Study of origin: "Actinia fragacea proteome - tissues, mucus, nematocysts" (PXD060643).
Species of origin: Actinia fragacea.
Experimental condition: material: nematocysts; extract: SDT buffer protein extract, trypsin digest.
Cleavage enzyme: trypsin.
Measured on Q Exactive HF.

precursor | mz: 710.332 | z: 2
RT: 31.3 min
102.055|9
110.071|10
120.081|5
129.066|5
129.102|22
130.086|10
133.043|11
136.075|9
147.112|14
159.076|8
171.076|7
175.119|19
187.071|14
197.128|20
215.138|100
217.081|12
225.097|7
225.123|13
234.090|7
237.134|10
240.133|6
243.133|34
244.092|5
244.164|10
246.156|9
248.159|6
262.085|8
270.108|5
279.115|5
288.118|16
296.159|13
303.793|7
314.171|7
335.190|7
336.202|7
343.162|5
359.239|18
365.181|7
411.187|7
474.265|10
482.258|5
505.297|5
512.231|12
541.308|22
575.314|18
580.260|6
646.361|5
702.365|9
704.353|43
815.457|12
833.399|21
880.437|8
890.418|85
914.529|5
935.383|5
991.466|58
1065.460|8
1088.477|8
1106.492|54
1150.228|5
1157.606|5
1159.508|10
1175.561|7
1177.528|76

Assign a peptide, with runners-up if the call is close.
EIADTGEETDLAR 99%

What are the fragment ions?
{"175.119": "y1+", "246.156": "y2+", "359.239": "y3+", "474.265": "y4+", "575.314": "y5+", "704.353": "y6+", "833.399": "y7+", "890.418": "y8+", "991.466": "y9+", "1106.492": "y10+", "1177.528": "y11+", "243.133": "b2+", "314.171": "b3+", "1088.477": "y10-H2O+", "580.260": "y11-H2O++", "225.123": "b2-H2O+", "296.159": "b3-H2O+", "411.187": "b4-H2O+", "512.231": "b5-H2O+", "102.055": "a1+", "215.138": "a2+", "159.076": "internal-TG", "187.071": "internal-AD", "217.081": "internal-DT", "270.108": "internal-ADT-H2O", "288.118": "internal-ADT"}

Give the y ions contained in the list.
y1, y2, y3, y4, y5, y6, y7, y8, y9, y10 and y11.

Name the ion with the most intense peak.
The peak at m/z 215.138 is the ion a2+, which here means the first 2 residues (EI), charge 1+, minus CO.

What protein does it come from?
Disco-interacting protein 2-like (LOC116290062, A0A6P8HBB4, Actinia tenebrosa), residues 986 to 998.

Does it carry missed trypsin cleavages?
There are none.